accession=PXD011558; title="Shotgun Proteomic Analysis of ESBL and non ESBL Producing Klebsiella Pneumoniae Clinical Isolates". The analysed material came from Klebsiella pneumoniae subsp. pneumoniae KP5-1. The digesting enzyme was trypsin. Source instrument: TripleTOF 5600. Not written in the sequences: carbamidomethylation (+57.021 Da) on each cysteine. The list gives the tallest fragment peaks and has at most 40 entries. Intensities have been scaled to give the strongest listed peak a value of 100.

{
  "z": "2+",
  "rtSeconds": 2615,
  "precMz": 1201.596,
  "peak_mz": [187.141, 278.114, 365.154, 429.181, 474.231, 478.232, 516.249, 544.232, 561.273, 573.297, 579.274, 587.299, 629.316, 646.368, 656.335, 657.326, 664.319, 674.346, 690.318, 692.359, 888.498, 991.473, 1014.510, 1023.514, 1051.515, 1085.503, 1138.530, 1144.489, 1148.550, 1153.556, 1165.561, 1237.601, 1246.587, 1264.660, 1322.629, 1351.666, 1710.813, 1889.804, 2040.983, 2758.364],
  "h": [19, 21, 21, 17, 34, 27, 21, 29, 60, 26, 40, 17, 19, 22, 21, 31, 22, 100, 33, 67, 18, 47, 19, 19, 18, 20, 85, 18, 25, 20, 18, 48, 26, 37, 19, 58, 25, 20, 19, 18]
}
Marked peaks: a2 = 187.141, YN internal = 278.114, PVYN internal = 474.231, ISYN internal = 478.232, y5 = 561.273, PVYNV internal = 573.297, b5 = 579.274, b6-18 = 674.346, y6 = 690.318, b6 = 692.359, b8 = 888.498, y9 = 991.473, b9 = 1051.515, y19-18(2+) = 1085.503, y10 = 1138.530, b10-17 = 1148.550, b10 = 1165.561, y11 = 1237.601, b11-18 = 1246.587, b11 = 1264.660, y12 = 1351.666, y15 = 1710.813, b18-17 = 2040.983
Best candidate: TISYNLPVYNVFGMIESETPK [fairly confident]
PTMs: none | Elemental formula: C110H168N24O34S | Calculated mass: 2401.1875 Da | Intensity explained: 71% | Bonds covered: 9 of 20 | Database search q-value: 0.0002